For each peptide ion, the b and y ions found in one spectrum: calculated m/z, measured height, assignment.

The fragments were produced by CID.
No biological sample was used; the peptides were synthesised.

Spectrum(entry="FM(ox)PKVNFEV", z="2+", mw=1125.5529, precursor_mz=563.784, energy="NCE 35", mzs=[247.129,260.633,295.111,392.164,394.197,416.732,440.723,490.250,505.244,508.240,520.259,607.309,619.327,733.370,832.456,880.439,1009.481], intensities=[2,2,32,1,2,1,2,3,100,1,3,1,2,4,87,10,7], ion=["y2","b4(2+)","b2","b3","y3","y7(2+)","b7(2+)","y8(2+)","b8(2+)","y4","b4","y5","b5","b6","y7","b7","b8"])

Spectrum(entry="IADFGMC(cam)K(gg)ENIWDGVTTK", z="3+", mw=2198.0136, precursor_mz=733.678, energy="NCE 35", mzs=[300.155,349.208,403.706,447.224,448.277,460.248,504.245,505.298,517.269,519.231,581.791,583.752,620.325,635.286,640.774,697.316,702.859,782.875,790.355,795.316,806.404,847.869,876.379,919.488,925.914,950.440,976.438,1007.953,1026.961,1033.531,1037.454,1043.472,1162.574,1166.497,1280.540,1393.624], intensities=[11,7,2,5,2,3,5,20,1,2,2,4,28,16,13,48,9,23,8,5,100,16,25,11,5,32,3,42,1,9,3,31,3,3,3,2], ion=["b3","y3","y7(2+)","b4","y4","y8(2+)","b5","y5","y9(2+)","b8(2+)","y10(2+)","b9(2+)","y6","b6","b10(2+)","b11(2+)","y11(2+)","y12(2+)","b12(2+)","b7","y7","b13(2+)","b14(2+)","y8","b15(2+)","y15(2+)","b16(2+)","y16(2+)","b17(2+)","y9","b8","y17(2+)","y10","b9","b10","b11"])

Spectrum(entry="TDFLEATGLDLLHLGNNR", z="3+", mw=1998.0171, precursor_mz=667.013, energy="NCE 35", mzs=[217.082,355.688,364.150,460.226,468.772,477.234,526.286,573.310,582.828,606.277,611.339,677.314,697.381,710.369,713.864,761.902,778.362,818.444,823.453,835.383,891.979,936.537,948.467,949.492], intensities=[5,2,16,6,4,9,4,3,3,12,20,4,58,5,1,100,6,53,2,1,71,2,1,4], ion=["b2","y6(2+)","b3","y4","y8(2+)","b4","y9(2+)","y5","y10(2+)","b5","y11(2+)","b6","y13(2+)","y6","b13(2+)","y14(2+)","b7","y15(2+)","y7","b8","y16(2+)","y8","b9","y17(2+)"])

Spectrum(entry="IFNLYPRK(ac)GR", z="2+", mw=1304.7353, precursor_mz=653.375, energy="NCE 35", mzs=[232.140,261.160,328.204,375.203,402.246,409.735,452.756,466.277,488.287,523.299,537.808,558.347,566.319,596.833,818.463,904.504,931.547,1045.590,1074.609,1131.631,1192.659], intensities=[7,32,10,100,25,17,4,28,29,43,5,10,7,55,26,18,21,15,6,34,1], ion=["y2","b2","y5(2+)","b3","y3","y6(2+)","b7(2+)","y7(2+)","b4","y8(2+)","b8(2+)","y4","b9(2+)","y9(2+)","y6","b7","y7","y8","b8","b9","y9"])

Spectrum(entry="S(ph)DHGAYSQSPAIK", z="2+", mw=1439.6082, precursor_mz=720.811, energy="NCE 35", mzs=[260.197,322.192,331.234,356.110,420.091,428.287,447.240,463.656,477.113,482.759,507.172,511.269,515.319,548.150,555.698,579.799,591.217,637.312,643.377,647.759,711.213,730.409,798.245,893.473,926.304,964.510,1013.336,1021.531,1181.426,1294.510], intensities=[5,38,3,3,14,21,1,3,14,1,2,2,15,13,4,100,4,20,7,7,82,27,2,29,3,12,6,71,4,9], ion=["y2","y6(2+)","y3","b6(2+)","b3","y4","y8(2+)","b8(2+)","b4","y9(2+)","b9(2+)","y10(2+)","y5","b5","b10(2+)","y11(2+)","b11(2+)","y12(2+)","y6","b12(2+)","b6","y7","b7","y8","b8","y9","b9","y10","b11","b12"])

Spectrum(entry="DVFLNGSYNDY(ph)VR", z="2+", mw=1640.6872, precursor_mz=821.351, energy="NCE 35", mzs=[274.187,362.171,455.179,475.255,498.695,517.217,527.206,584.227,589.298,632.244,640.769,646.320,714.303,733.352,746.287,763.837,896.415,909.350,996.382,1010.458,1053.404,1125.485,1167.447,1280.531,1368.514,1427.599,1467.583], intensities=[3,32,2,21,1,11,1,8,15,30,24,11,100,11,46,10,9,37,27,6,75,6,77,15,3,2,6], ion=["y2","b3","y6(2+)","b4","y7(2+)","y3","y8(2+)","y9(2+)","b5","y4","y10(2+)","b6","y11(2+)","b7","y5","y12(2+)","b8","y6","y7","b9","y8","b10","y9","y10","b11","y11","b12"])

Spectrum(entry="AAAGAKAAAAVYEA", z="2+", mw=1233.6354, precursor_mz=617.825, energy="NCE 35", mzs=[219.098,342.177,382.161,427.248,470.272,481.229,508.780,511.269,541.309,546.788,552.266,573.301,582.306,612.346,683.383,694.341,754.421,765.378,853.489,893.473,964.510,1016.552,1021.531], intensities=[4,21,35,11,8,13,39,2,8,6,12,85,8,2,16,2,23,2,100,3,1,28,1], ion=["y2","b5","y3","b11(2+)","b6","y4","b12(2+)","y11(2+)","b7","y12(2+)","y5","b13(2+)","y13(2+)","b8","b9","y7","b10","y8","b11","y9","y10","b12","y11"])

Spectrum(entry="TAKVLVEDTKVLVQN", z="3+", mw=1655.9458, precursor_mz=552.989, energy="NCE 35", mzs=[261.119,360.188,371.229,428.742,458.759,473.272,479.266,513.340,523.280,543.314,572.340,592.848,612.408,649.390,678.890,698.924,741.451,742.938,762.953,801.483,856.477,916.510,957.525], intensities=[5,15,2,1,3,5,5,4,9,10,3,7,4,69,2,29,3,2,100,2,1,1,2], ion=["y2","y3","b7(2+)","b8(2+)","y8(2+)","y4","b9(2+)","b5","y9(2+)","b10(2+)","y5","b11(2+)","b6","b12(2+)","y12(2+)","b13(2+)","b7","y13(2+)","b14(2+)","y7","b8","y8","b9"])

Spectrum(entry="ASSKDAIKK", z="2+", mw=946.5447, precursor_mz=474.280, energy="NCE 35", mzs=[147.113,159.076,245.119,246.108,275.208,337.179,351.729,374.203,388.292,395.245,401.227,438.761,459.329,489.230,560.267,574.356,673.352,702.451,789.483,801.446,876.515], intensities=[32,6,4,2,22,2,5,4,12,61,12,61,62,25,20,47,100,15,20,81,1], ion=["y1","b2","b5(2+)","b3","y2","b7(2+)","y6(2+)","b4","y3","y7(2+)","b8(2+)","y8(2+)","y4","b5","b6","y5","b7","y6","y7","b8","y8"])

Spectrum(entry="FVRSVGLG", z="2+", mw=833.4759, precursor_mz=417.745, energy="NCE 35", mzs=[189.123,246.145,247.144,323.687,344.211,345.213,380.229,403.245,432.245,490.277,588.346,589.346,646.367,687.415,759.451], intensities=[11,10,15,5,3,4,100,30,2,4,47,39,34,2,9], ion=["y2","y3","b2","b6(2+)","y7(2+)","y4","b7(2+)","b3","y5","b4","y6","b5","b6","y7","b7"])

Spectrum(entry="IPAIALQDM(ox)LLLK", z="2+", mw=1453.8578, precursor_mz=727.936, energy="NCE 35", mzs=[211.144,260.197,282.181,373.281,374.717,395.265,438.747,466.302,486.365,495.289,530.807,579.386,587.349,622.868,633.400,671.394,707.445,748.427,822.472,876.486,969.507,989.570,1060.607,1082.591,1173.691,1195.676,1244.728,1308.760,1341.781], intensities=[3,9,25,6,1,12,9,29,6,1,1,14,2,4,17,100,13,25,11,47,8,63,86,16,19,23,23,11,3], ion=["b2","y2","b3","y3","y6(2+)","b4","y7(2+)","b5","y4","y8(2+)","y9(2+)","b6","y10(2+)","y11(2+)","y5","y12(2+)","b7","y6","b8","y7","b9","y8","y9","b10","y10","b11","y11","b12","y12"])

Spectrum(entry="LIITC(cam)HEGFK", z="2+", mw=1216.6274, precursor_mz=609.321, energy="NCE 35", mzs=[227.175,294.181,340.259,351.203,389.171,439.695,441.307,462.734,480.245,496.237,536.268,552.779,601.338,617.304,738.397,777.335,867.439,878.383,924.461,991.467,1071.529], intensities=[17,22,3,9,3,8,10,8,18,100,6,17,2,6,4,20,8,54,2,62,6], ion=["b2","y2","b3","y3","y6(2+)","y7(2+)","b4","b8(2+)","y4","y8(2+)","b9(2+)","y9(2+)","b5","y5","b6","y6","b7","y7","b8","y8","b9"])